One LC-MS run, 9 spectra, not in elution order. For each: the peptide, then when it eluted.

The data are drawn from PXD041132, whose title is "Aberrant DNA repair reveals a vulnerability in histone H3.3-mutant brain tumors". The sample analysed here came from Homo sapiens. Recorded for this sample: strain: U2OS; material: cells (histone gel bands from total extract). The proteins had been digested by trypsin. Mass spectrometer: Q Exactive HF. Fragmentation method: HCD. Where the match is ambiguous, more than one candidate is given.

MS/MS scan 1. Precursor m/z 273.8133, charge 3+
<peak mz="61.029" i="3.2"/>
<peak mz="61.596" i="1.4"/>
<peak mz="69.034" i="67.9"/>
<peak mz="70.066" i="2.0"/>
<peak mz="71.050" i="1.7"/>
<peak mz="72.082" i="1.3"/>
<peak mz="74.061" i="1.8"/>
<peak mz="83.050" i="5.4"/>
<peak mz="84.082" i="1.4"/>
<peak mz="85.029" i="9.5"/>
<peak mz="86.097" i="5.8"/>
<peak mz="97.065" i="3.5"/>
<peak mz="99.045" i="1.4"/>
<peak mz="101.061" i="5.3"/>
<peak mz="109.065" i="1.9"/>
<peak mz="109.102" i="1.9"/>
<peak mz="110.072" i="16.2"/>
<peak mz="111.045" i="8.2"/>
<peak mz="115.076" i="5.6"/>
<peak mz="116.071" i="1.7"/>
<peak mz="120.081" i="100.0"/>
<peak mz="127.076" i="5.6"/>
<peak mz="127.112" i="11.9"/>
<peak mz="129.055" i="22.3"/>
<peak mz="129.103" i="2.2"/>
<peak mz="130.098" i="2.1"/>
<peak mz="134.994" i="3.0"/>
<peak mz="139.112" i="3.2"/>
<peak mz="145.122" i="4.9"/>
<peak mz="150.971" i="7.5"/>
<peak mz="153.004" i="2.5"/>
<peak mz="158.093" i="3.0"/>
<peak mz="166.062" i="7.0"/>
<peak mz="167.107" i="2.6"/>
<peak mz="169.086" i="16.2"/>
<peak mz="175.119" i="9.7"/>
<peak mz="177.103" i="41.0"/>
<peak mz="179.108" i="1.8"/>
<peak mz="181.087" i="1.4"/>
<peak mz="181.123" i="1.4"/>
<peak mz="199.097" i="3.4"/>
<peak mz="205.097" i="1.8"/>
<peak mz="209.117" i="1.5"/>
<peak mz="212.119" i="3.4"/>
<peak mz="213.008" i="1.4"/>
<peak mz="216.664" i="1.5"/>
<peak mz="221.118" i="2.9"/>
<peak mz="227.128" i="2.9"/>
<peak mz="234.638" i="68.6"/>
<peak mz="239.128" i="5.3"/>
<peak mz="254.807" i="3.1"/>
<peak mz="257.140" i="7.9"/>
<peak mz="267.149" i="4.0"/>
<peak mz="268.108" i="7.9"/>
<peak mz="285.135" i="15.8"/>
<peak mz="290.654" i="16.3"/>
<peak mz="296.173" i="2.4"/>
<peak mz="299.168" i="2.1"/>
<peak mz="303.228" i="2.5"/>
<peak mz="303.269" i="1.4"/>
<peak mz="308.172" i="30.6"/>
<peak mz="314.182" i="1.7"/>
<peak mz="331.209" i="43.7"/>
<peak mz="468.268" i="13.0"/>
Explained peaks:
175.119  y1 +R
331.209  y3 +GV
468.268  y4 +H
234.638  y4++
308.172  y5++ +F
254.807  y6+++ +F
205.097  b2 +GF
158.093  y1-NH3
314.182  y3-NH3
177.103  a2
257.140  internal-FH-CO
285.135  internal-FH
72.082  V immonium
110.072  H immonium
120.081  F immonium
ID: GFFHGVR
Match probability: 0.98
Lower-ranked matches: none
tR = 40.8 min

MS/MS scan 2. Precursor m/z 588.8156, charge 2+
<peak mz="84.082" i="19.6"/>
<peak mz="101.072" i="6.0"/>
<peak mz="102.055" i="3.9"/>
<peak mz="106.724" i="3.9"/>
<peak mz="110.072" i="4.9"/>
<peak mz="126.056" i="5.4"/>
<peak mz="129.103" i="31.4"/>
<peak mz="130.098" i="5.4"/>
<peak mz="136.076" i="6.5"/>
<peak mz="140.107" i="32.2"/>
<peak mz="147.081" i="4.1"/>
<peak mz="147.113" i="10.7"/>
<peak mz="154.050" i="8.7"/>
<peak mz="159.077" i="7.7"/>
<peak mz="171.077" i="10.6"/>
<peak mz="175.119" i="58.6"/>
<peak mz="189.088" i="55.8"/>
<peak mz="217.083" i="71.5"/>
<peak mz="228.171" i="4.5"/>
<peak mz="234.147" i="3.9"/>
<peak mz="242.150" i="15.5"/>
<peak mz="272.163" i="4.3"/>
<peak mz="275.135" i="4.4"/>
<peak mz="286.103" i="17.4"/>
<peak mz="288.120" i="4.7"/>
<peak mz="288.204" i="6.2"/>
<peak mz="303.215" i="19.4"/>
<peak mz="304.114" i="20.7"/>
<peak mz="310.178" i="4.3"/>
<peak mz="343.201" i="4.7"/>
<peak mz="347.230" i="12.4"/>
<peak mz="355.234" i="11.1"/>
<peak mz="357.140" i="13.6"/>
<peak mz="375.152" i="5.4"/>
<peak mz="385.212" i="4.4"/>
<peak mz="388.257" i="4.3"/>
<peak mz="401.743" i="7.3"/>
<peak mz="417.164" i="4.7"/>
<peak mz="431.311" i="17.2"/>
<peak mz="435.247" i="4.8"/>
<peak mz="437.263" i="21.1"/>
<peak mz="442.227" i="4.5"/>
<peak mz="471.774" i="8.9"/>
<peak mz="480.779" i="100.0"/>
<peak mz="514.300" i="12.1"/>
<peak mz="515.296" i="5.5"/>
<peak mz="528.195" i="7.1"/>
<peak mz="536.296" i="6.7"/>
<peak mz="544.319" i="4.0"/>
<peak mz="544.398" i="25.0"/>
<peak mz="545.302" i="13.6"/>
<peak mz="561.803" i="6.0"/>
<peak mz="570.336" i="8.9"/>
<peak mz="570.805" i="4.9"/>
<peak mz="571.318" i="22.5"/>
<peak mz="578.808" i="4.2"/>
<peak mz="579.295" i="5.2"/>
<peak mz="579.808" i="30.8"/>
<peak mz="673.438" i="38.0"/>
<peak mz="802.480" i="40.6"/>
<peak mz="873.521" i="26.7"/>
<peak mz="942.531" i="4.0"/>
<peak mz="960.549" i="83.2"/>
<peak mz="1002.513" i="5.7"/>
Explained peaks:
175.119  y1 +R
303.215  y2 +K
431.311  y3 +K
544.398  y4 +L
673.438  y5 +E
802.480  y6 +E
401.743  y6++
873.521  y7 +A
437.263  y7++
960.549  y8 +S
480.779  y8++
545.302  y9++ +E
217.083  b2 +SE
304.114  b3 +S
375.152  b4 +A
1002.513  b9
942.531  y8-H2O
471.774  y8-H2O++
536.296  y9-H2O++
286.103  b3-H2O
357.140  b4-H2O
189.088  a2
579.808  precursor-H2O++
159.077  internal-SA
288.120  internal-ESA
417.164  internal-ESAE
84.082  K-NH3 immonium
102.055  E immonium
ID: SESAEELKKR
Match probability: 0.99
Lower-ranked matches: none
tR = 26.1 min

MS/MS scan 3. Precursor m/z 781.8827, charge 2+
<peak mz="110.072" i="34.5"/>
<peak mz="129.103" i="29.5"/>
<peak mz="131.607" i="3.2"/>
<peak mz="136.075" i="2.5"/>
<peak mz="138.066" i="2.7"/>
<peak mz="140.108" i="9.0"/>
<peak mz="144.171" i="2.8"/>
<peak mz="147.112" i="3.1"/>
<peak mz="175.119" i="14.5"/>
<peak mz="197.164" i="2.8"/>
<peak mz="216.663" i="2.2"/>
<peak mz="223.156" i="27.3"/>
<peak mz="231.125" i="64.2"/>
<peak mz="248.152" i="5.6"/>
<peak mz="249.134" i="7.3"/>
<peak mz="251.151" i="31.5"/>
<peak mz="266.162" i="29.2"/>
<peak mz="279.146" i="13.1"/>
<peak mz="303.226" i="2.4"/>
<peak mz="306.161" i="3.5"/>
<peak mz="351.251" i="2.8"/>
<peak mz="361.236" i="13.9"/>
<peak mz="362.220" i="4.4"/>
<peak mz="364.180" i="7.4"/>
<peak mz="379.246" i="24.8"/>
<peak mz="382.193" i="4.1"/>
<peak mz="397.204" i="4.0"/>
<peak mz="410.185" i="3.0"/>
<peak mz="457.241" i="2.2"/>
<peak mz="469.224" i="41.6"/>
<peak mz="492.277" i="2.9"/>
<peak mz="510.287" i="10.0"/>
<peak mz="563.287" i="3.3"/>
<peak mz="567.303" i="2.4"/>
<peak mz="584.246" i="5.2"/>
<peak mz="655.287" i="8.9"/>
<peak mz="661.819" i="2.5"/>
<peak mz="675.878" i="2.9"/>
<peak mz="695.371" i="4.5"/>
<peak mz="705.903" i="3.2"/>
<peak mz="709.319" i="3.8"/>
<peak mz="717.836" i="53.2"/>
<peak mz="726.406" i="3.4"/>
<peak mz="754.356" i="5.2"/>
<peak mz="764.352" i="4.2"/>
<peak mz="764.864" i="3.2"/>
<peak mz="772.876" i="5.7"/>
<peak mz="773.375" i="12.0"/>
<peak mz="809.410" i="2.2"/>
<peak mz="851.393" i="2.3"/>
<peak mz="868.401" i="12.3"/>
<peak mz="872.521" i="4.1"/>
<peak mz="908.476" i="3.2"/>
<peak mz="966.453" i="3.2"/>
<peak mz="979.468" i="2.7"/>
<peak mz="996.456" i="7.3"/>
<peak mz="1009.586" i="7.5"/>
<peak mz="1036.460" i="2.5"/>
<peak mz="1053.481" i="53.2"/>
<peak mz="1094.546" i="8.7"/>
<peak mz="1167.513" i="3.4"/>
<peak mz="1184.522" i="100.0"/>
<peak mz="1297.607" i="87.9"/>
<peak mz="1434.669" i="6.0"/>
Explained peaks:
175.119  y1 +R
306.161  y2 +M
469.224  y3 +Y
584.246  y4 +D
655.287  y5 +A
754.356  y6 +V
868.401  y7 +N
996.456  y8 +Q
1053.481  y9 +G
1184.522  y10 +M
1297.607  y11 +I
1434.669  y12 +H
717.836  y12++
266.162  b2 +KH
379.246  b3 +I
510.287  b4 +M
567.303  b5 +G
695.371  b6 +Q
809.410  b7 +N
908.476  b8 +V
1094.546  b10 +AD
1036.460  y9-NH3
709.319  y12-NH3++
248.152  b2-H2O
249.134  b2-NH3
361.236  b3-H2O
362.220  b3-NH3
492.277  b4-H2O
351.251  a3
772.876  precursor-H2O++
773.375  precursor-NH3++
223.156  internal-HI-CO
251.151  internal-HI
382.193  internal-HIM
110.072  H immonium
136.075  Y immonium
ID: KHIMGQNVADYMR
Match probability: 0.99
Lower-ranked matches: none
tR = 43.5 min

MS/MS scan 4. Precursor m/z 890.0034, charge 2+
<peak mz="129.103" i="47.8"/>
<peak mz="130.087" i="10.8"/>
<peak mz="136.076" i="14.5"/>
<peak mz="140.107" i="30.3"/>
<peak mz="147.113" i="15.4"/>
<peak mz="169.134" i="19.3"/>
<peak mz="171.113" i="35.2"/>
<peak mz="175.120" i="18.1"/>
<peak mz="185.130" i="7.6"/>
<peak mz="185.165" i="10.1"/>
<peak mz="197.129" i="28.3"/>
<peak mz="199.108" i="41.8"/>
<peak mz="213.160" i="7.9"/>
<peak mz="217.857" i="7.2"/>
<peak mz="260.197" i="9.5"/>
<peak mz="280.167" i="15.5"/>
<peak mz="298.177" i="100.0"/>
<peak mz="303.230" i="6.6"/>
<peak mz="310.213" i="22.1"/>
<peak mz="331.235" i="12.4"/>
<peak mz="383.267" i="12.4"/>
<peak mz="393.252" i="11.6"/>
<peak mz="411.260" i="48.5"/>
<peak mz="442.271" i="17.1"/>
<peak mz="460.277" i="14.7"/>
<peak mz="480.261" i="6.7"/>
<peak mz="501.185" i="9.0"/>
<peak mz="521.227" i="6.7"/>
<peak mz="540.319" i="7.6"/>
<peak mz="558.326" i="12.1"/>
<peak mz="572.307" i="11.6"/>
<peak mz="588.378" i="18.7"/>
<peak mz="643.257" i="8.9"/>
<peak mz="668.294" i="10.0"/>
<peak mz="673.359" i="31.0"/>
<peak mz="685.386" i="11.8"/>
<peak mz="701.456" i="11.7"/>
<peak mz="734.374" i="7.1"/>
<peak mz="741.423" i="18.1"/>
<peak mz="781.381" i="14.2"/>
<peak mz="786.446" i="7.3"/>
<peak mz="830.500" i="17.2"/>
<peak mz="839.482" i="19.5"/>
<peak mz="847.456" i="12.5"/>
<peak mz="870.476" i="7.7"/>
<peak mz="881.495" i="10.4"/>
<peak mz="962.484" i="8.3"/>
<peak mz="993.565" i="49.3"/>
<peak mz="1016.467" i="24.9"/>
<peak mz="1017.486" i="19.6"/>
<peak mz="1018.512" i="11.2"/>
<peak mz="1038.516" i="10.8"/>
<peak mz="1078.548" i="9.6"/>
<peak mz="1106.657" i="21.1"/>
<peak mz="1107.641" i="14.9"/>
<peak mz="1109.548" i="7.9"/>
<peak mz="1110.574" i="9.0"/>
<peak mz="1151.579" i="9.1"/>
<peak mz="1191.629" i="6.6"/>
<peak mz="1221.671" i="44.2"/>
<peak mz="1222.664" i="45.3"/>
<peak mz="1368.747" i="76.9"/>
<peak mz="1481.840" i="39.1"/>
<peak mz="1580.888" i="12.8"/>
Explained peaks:
147.113  y1 +K
260.197  y2 +I
331.235  y3 +A
460.277  y4 +E
588.378  y5 +K
701.456  y6 +I
830.500  y7 +E
993.565  y8 +Y
1106.657  y9 +I
1221.671  y10 +D
1368.747  y11 +F
1481.840  y12 +L
741.423  y12++
1580.888  y13 +V
839.482  y14++ +P
199.108  b2 +TP
298.177  b3 +V
411.260  b4 +L
558.326  b5 +F
673.359  b6 +D
786.446  b7 +I
1078.548  b9 +YE
1191.629  b10 +I
129.103  y1-H2O
130.087  y1-NH3
442.271  y4-H2O
280.167  b3-H2O
393.252  b4-H2O
540.319  b5-H2O
171.113  a2
383.267  a4
881.495  precursor-NH3++
169.134  internal-PV-CO
185.130  internal-AI
185.165  internal-VL-CO
197.129  internal-PV
213.160  internal-VL
310.213  internal-PVL
521.227  internal-DIYE
572.307  internal-PVLFD
136.076  Y immonium
1222.664  y10 iso1
ID: TPVLFDIYEIKEAIK
Match probability: 0.99
Lower-ranked matches: none
tR = 63.8 min

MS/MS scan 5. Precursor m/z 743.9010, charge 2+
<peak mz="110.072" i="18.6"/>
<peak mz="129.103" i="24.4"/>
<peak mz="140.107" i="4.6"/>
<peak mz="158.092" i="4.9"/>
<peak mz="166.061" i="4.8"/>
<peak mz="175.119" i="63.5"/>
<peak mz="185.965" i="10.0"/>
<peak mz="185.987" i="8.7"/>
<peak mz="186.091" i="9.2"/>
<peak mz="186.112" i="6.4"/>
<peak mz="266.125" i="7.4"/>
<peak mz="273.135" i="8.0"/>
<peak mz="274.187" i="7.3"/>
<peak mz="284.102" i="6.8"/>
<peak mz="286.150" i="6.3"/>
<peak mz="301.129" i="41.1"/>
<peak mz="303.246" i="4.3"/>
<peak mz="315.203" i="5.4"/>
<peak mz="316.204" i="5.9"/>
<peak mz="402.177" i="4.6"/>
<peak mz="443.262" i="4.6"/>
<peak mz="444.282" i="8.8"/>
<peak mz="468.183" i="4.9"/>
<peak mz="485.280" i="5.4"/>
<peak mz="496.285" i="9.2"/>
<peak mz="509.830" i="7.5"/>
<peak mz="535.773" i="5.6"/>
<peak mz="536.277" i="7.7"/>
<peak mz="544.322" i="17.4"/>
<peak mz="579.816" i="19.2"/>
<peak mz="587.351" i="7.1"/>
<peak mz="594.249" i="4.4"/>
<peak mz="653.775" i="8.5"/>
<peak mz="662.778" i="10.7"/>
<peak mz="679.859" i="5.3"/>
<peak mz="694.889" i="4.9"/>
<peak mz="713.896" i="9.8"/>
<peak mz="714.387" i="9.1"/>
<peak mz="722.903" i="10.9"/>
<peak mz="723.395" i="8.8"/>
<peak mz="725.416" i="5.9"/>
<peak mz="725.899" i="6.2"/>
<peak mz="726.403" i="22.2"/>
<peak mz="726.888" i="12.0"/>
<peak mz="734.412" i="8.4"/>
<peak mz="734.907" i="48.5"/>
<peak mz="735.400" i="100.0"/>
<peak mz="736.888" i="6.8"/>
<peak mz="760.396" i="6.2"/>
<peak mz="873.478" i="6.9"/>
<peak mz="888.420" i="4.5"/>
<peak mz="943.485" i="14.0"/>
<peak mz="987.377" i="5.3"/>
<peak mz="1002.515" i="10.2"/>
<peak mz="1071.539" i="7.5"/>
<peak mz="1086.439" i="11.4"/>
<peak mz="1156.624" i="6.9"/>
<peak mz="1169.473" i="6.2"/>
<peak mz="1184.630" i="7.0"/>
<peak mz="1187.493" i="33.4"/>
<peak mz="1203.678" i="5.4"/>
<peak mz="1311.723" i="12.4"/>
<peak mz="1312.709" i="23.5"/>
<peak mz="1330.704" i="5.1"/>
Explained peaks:
175.119  y1 +R
544.322  y4 +QIQ
760.396  y6 +SE
873.478  y7 +L
1002.515  y8 +E
579.816  y9++ +R
679.859  y11++ +AE
485.280  b4
943.485  b8
1071.539  b9 +Q
536.277  b9++
1184.630  b10 +I
158.092  y1-NH3
286.150  y2-NH3
ID: KAERELSEQIQR
Match probability: 0.99
Lower-ranked matches: none
tR = 33.1 min

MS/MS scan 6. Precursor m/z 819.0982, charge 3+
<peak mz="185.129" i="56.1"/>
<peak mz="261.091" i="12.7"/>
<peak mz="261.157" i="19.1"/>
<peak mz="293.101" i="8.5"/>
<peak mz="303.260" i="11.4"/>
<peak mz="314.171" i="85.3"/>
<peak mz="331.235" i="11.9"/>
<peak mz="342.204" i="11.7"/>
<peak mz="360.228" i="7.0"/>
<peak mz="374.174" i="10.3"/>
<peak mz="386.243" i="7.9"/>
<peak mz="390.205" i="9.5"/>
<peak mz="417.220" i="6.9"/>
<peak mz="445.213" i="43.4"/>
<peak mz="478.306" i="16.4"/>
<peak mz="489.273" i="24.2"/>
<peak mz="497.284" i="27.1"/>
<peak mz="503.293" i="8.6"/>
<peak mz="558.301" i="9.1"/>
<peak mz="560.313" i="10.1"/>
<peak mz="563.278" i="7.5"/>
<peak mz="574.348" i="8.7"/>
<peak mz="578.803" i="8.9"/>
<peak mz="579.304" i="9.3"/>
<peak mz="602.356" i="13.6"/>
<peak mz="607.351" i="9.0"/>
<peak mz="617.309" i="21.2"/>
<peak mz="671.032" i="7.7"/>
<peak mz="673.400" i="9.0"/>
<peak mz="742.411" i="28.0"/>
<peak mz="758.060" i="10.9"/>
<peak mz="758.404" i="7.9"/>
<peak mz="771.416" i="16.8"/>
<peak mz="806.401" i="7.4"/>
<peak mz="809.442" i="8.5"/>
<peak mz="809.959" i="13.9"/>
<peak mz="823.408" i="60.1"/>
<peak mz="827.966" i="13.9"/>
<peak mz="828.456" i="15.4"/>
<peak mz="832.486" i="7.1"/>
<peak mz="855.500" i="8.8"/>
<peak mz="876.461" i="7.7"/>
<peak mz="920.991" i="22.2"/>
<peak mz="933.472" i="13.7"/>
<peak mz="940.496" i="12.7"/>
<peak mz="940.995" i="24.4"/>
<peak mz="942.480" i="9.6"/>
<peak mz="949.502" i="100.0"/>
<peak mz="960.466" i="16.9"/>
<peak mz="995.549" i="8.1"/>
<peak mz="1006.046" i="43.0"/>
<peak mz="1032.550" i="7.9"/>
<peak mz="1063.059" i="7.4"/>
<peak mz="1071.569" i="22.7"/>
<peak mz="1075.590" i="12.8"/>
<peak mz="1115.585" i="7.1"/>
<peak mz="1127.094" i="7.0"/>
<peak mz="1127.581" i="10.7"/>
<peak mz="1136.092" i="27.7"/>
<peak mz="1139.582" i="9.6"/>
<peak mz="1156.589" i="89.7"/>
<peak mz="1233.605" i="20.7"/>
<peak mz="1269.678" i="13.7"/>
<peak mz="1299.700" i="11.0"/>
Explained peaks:
261.157  y2 +NK
360.228  y3 +V
497.284  y4 +H
823.408  y7 +PND
960.466  y8 +H
1156.589  y10 +PV
578.803  y10++
1269.678  y11 +I
771.416  y14++ +GSK
827.966  y15++ +L
920.991  y17++ +GE
949.502  y18++ +G
1006.046  y19++ +L
1071.569  y20++ +M
1136.092  y21++ +E
185.129  b2 +AI
314.171  b3 +E
445.213  b4 +M
558.301  b5 +L
1299.700  b13
1139.582  y10-NH3
940.496  y18-H2O++
940.995  y18-NH3++
1063.059  y20-NH3++
1127.094  y21-H2O++
1127.581  y21-NH3++
417.220  a4
261.091  internal-EM
374.174  internal-IEM
386.243  internal-LGSK
579.304  y10++ iso1
ID: AIEMLGGELGSKIPVHPNDHVNK
Match probability: 0.99
Lower-ranked matches: none
tR = 51.6 min

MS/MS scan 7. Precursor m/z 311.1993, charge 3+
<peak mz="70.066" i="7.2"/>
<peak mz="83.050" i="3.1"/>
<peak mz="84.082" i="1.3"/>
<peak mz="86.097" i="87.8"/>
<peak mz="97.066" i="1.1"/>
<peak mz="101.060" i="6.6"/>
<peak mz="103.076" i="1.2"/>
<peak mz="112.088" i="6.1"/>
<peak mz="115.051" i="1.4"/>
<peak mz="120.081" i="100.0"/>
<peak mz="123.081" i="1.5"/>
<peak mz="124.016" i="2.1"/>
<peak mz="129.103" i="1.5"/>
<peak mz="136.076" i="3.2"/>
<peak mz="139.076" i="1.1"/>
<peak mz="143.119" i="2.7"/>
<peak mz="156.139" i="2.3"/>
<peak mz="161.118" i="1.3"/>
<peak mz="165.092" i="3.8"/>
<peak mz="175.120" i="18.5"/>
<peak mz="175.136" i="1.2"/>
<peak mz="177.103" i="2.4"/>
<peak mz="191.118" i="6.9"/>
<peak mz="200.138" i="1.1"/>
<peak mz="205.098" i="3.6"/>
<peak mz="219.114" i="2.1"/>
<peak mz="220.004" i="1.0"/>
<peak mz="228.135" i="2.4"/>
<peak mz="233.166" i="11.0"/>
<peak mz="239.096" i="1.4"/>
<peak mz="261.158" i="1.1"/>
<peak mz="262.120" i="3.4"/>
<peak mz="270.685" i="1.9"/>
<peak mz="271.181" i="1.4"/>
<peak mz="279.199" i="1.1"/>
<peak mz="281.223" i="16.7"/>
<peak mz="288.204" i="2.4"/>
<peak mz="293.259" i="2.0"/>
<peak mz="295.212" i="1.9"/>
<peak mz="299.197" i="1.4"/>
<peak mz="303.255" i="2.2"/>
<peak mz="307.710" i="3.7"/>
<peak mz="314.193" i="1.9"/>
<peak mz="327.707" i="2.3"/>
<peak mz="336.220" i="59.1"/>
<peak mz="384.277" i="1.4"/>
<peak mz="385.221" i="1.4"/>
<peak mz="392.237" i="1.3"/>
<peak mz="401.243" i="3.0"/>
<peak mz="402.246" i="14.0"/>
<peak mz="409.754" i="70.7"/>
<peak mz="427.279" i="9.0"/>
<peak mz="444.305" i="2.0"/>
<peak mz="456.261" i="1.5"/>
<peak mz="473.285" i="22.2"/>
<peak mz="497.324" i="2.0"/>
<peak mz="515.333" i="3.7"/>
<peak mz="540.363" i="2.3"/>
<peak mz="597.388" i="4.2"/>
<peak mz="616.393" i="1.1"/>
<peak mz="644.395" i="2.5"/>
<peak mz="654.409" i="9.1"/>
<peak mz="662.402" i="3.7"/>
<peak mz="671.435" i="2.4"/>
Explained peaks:
175.120  y1 +R
444.305  y3 +LR
279.199  y4++ +L
307.710  y5++ +G
671.435  y6 +G
336.220  y6++
409.754  y7++ +F
261.158  b2 +LF
314.193  y2-NH3
427.279  y3-NH3
540.363  y4-NH3
270.685  y4-NH3++
597.388  y5-NH3
299.197  y5-NH3++
654.409  y6-NH3
327.707  y6-NH3++
401.243  y7-NH3++
233.166  a2
115.051  internal-GG
177.103  internal-FG-CO
205.098  internal-FG
228.135  internal-GGL
262.120  internal-FGG
86.097  L/I immonium
112.088  R-NH3 immonium
120.081  F immonium
ID: LFGGLLRR
Match probability: 0.99
Lower-ranked matches: none
tR = 50.7 min

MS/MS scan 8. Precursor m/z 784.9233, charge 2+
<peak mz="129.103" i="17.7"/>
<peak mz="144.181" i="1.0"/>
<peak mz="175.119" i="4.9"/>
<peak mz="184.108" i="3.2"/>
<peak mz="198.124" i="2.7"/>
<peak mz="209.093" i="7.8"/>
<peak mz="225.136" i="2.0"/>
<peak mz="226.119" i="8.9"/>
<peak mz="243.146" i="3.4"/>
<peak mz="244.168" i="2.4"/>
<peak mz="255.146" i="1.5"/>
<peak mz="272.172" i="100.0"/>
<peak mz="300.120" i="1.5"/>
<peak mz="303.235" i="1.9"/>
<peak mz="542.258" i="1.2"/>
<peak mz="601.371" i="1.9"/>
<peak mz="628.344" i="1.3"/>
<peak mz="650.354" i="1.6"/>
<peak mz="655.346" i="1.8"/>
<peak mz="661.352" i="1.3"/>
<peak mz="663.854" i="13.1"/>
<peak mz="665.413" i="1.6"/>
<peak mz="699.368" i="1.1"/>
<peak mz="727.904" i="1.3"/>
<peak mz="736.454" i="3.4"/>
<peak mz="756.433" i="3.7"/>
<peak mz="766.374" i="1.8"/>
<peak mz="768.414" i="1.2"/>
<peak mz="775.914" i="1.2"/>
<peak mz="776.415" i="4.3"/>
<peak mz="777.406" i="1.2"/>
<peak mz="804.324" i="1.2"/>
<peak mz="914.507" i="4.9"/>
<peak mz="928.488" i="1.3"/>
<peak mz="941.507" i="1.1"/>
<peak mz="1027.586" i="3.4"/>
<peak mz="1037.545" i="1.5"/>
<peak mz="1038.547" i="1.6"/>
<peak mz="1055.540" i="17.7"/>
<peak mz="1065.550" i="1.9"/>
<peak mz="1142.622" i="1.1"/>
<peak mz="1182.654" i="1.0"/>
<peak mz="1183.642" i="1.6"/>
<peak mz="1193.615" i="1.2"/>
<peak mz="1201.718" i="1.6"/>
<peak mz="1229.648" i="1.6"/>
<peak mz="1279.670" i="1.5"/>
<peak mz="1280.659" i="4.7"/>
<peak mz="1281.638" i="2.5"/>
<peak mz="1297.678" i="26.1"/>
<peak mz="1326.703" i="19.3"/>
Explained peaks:
175.119  y1 +R
272.172  y2 +P
628.344  y5 +LQD
756.433  y6 +K
914.507  y8 +GT
1027.586  y9 +L
1142.622  y10 +D
1229.648  y11 +S
1326.703  y12 +P
663.854  y12++
727.904  y13++ +K
243.146  b2 +NK
542.258  b5 +PSD
655.346  b6 +L
941.507  b9 +GTK
1182.654  b11 +LQ
1297.678  b12 +D
255.146  y2-NH3
225.136  b2-H2O
226.119  b2-NH3
1279.670  b12-H2O
1280.659  b12-NH3
775.914  precursor-H2O++
776.415  precursor-NH3++
300.120  internal-PSD
ID: NKPSDLGTKLQDPR
Match probability: 0.99
Lower-ranked matches: none
tR = 36.1 min

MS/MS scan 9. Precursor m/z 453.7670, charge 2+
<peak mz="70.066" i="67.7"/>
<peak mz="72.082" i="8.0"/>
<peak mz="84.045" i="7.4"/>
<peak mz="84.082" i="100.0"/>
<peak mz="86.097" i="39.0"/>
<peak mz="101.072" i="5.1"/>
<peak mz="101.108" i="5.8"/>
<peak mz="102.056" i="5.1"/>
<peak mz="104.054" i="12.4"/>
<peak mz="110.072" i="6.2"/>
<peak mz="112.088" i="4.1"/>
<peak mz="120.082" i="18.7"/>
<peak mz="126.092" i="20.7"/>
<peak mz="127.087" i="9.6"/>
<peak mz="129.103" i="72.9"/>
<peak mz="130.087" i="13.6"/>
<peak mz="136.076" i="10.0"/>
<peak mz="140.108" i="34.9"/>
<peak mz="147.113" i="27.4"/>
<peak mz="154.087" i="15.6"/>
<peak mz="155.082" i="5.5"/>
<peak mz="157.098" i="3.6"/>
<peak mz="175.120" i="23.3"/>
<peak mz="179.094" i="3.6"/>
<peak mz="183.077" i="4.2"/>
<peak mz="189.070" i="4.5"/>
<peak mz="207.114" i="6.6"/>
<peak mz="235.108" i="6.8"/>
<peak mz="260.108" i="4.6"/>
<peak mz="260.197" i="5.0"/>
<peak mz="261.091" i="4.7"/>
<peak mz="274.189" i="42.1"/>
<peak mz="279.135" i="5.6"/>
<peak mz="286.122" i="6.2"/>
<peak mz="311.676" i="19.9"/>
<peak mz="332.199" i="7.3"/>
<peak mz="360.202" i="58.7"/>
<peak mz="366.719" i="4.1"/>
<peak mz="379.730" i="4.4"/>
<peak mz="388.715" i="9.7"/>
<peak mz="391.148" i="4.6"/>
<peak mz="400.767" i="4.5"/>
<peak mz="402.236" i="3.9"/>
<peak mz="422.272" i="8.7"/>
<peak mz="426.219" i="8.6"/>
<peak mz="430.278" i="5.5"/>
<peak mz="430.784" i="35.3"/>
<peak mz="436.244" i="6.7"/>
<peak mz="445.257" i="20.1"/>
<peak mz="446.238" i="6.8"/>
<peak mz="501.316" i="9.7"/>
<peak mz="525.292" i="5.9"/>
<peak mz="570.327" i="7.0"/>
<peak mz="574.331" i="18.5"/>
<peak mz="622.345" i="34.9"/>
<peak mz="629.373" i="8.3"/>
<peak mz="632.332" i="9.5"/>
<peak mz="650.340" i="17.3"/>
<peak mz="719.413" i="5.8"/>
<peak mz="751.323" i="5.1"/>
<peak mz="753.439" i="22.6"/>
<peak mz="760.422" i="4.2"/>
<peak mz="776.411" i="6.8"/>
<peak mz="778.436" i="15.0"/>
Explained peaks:
147.113  y1 +K
260.197  y2 +L
650.340  y5 +MQM
778.436  y6 +K
760.422  b6
129.103  y1-H2O
130.087  y1-NH3
101.108  a1
445.257  precursor-NH3++
84.045  Q-NH3 immonium
84.082  K-NH3 immonium
86.097  L/I immonium
101.072  Q immonium
104.054  M immonium
ID: KKMQMLK
Match probability: 0.90
Lower-ranked matches: none
tR = 30.1 min